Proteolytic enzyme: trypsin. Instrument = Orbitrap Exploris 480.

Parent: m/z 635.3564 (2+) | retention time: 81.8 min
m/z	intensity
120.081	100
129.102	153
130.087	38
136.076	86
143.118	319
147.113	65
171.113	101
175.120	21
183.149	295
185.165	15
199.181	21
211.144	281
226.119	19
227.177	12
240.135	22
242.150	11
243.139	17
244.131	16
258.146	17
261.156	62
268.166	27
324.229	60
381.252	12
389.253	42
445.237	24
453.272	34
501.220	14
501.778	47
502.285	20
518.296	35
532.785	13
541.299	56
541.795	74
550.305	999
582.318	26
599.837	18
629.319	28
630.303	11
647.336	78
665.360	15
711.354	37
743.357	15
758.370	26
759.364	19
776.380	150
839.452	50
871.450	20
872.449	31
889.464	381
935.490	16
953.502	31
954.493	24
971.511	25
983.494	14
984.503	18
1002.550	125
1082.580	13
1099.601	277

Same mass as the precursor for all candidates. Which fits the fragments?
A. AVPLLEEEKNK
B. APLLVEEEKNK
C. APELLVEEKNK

AVPLLEEEKNK, candidate A. Count the b and y ions that match: 16 for A, 7 for B and 6 for C.

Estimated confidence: 99%
Peak labels: 129.10: y1-H2O, 130.09: y1-NH3, 143.12: a2, 147.11: y1, 171.11: b2, 183.15: int(PL-CO), 199.18: int(LL-CO), 211.14: int(PL), 227.18: int(LL), 240.14: int(EK-H2O), 244.13: y2-NH3, 258.15: int(EK), 261.16: y2, 268.17: b3, 324.23: int(PLL), 381.25: b4, 389.25: y3, 445.24: y7^2, 453.27: int(PLLE), 501.22: int(LEEE), 501.78: y8^2, 518.30: y4, 541.30: y9-H2O^2, 541.80: y9-NH3^2, 550.31: y9^2, 582.32: int(PLLEE), 599.84: y10^2, 647.34: y5, 711.35: int(PLLEEE), 758.37: y6-H2O, 776.38: y6, 871.45: y7-H2O, 889.46: y7, 1002.55: y8, 1082.58: y9-NH3, 1099.60: y9